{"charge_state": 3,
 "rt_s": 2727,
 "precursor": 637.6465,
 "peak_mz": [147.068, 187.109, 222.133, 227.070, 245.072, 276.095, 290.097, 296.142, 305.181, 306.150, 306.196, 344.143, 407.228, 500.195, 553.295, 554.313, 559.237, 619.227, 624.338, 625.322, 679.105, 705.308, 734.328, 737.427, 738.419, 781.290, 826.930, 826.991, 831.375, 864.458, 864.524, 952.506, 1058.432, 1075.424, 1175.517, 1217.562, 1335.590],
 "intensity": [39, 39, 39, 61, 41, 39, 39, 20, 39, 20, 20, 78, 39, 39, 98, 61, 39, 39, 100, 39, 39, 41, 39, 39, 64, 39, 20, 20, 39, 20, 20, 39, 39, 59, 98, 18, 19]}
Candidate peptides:
  SSDIDDVVEDVLAFTSAK (good)
Chemical formula: C82H131N19O33
Calculated monoisotopic mass: 1909.9157 Da
Mass error: +1.0 ppm
Bond coverage: 7 of 17
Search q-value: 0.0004
Residues the ladder does not order: S1-D3, I4-V8, E9-D10, F14-T15, S16-K18
Marked peaks: 624.34: y6 | 553.30: y5 | 344.14: int(DID) | 1075.42: b10 | 290.10: b3 | 305.18: y3 | 500.20: b5-H2O | 737.43: y7 | 831.38: b8

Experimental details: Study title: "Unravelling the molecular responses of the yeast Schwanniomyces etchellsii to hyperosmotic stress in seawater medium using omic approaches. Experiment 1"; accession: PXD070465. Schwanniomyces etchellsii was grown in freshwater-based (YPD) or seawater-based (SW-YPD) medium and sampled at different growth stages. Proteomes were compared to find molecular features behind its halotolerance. The sample: organism: Schwanniomyces etchellsii; strain: CECT 11406; material: yeast cells. Proteolysis: trypsin. Instrument for these spectra: TripleTOF 6600+.